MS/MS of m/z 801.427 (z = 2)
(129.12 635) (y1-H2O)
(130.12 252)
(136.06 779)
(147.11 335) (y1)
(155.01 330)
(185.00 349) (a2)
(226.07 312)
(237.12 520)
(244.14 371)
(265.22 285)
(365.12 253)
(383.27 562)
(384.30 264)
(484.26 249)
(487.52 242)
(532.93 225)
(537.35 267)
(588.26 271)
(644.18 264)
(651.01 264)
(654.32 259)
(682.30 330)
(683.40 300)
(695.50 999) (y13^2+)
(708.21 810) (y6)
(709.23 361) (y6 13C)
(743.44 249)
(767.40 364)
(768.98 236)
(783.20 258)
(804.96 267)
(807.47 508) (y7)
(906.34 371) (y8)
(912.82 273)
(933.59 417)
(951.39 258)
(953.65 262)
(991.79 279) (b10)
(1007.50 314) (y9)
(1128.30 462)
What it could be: {"LVPGLDTVVPM(+15.99)ESTK": "99%"}
Molecular formula: C70H120N16O24S
Matched intensity: 34%
Neutral mass: 1600.839 Da
Stretches of unproven order: L1-V2, P3-D6, M11-T14

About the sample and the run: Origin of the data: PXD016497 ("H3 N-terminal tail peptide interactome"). The sample under study is from Xenopus laevis. The proteins had been digested by trypsin. Instrument: Orbitrap Fusion; fragmentation: HCD. Fragment m/z values are accurate only to about 0.5.